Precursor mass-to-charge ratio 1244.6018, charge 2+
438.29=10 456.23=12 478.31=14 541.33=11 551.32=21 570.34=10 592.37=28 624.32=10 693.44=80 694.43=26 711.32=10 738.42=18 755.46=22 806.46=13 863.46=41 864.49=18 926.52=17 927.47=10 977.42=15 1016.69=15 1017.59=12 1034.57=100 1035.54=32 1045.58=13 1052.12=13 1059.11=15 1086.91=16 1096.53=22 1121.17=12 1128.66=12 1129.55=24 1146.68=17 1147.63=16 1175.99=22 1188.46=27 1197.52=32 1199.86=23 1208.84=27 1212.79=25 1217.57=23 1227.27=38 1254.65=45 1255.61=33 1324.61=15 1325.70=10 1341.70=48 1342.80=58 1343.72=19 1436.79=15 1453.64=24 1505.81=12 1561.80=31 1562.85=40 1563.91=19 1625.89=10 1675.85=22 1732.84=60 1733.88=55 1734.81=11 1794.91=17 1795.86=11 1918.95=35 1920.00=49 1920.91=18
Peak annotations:
mz,ion
478.31,y4
592.37,y5
693.44,y6
806.46,y7
863.46,y8
977.42,y9
1034.57,y10
1197.52,y11
1254.65,y12
1341.70,y13
1561.80,y15
1675.85,y16
1732.84,y17
1918.95,y18
1016.69,y19++
456.23,b5
755.46,b7
926.52,b9
1146.68,b11
1453.64,b14
1794.91,b18
1324.61,y13-NH3
438.29,b5-H2O
551.32,b6-H2O
738.42,b7-NH3
1128.66,b11-H2O
1129.55,b11-NH3
1436.79,b14-NH3
541.33,a6
694.43,y6 13C
864.49,y8 13C
927.47,b9 13C
1035.54,y10 13C
1255.61,y12 13C
1325.70,y13-NH3 13C
1733.88,y17 13C
1795.86,b18 13C
1920.00,y18 13C
Call: IPSASIWGNGYSGYGNGITNTTTR selected as M+1 (0.99)
Modified residues: none; Chemical formula: C108H163N31O37; Protein's organism: Saccharomyces cerevisiae; Neutral mass: 2487.189 Da (M+1 peak)

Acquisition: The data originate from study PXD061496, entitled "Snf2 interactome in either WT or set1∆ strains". The analysed material came from Saccharomyces cerevisiae. The peptides result from digestion with trypsin. Data acquired on Orbitrap Fusion. MS2 resolution: low (0.5 m/z tolerance).